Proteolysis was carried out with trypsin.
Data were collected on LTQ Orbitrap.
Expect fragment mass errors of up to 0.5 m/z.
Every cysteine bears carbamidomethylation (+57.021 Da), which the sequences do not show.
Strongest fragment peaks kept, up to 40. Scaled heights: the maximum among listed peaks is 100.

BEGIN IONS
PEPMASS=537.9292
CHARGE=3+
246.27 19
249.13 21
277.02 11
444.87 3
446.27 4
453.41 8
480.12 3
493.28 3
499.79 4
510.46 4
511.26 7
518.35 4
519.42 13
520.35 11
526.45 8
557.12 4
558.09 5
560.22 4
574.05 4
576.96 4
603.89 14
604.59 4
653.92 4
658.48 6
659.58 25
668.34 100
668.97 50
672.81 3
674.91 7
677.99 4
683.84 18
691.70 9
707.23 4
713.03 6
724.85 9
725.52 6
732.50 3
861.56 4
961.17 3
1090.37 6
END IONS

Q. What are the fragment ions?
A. 246.27 y(2), 691.70 y(6), 453.41 y(8)++, 560.22 y(10)++, 603.89 y(11)++, 668.34 y(12)++, 277.02 b(2), 493.28 b(4), 707.23 b(6), 683.84 b(12)++, 659.58 y(12)-H2O++, 674.91 b(12)-H2O++, 249.13 a(2)

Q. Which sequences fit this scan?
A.
- YLESVDVDDSKDVK: very high, 99%

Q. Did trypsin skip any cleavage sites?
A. 1 left uncut: after K11.

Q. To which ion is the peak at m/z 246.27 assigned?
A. m/z 246.27: y(2), the last 2 residues (VK), charge 1+.

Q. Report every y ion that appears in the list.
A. y2, y6, y8, y10, y11 and y12.

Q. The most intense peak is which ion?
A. The ion y(12)++ accounts for m/z 668.34: the last 12 residues (ESVDVDDSKDVK), charge 2+.